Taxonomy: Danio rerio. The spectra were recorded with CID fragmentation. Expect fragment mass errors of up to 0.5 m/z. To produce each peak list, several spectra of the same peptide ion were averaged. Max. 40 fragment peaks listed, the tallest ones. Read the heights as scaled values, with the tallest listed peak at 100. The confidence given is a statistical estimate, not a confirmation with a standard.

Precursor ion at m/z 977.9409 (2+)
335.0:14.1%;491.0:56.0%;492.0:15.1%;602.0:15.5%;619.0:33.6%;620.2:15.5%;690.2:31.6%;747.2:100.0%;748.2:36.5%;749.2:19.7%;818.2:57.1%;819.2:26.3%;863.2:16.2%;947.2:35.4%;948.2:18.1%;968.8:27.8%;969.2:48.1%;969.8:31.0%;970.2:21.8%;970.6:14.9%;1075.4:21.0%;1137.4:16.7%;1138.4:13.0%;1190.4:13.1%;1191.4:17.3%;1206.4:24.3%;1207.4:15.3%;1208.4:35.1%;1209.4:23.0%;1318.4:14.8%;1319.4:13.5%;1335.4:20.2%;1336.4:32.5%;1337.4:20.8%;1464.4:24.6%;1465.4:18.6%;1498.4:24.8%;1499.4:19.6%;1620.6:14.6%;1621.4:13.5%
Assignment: TQNIYEMQEAGAQGVC(cam)R [0.99]
PTMs: carbamidomethylation on C16
Fragment ions: 335.0 (y2), 491.0 (y4), 492.0 (y4 isotope), 602.0 (b5-H2O or y5-NH3), 619.0 (y5), 690.2 (y6), 747.2 (y7), 748.2 (y7 isotope), 749.2 (b6), 818.2 (y8), 819.2 (y8 isotope), 863.2 (b7-NH3), 947.2 (y9), 948.2 (y9 isotope), 969.2 (p-H2O++), 969.8 (p-NH3++), 1075.4 (y10), 1137.4 (b9), 1138.4 (b9 isotope), 1190.4 (b10-H2O), 1191.4 (b10-NH3), 1206.4 (y11), 1207.4 (y11 isotope), 1208.4 (b10), 1209.4 (b10 isotope), 1318.4 (b12-H2O or y12-NH3), 1335.4 (y12), 1336.4 (b12), 1337.4 (b12 isotope), 1464.4 (b13), 1465.4 (b13 isotope), 1498.4 (y13), 1499.4 (y13 isotope), 1620.6 (b15), 1621.4 (b15 isotope)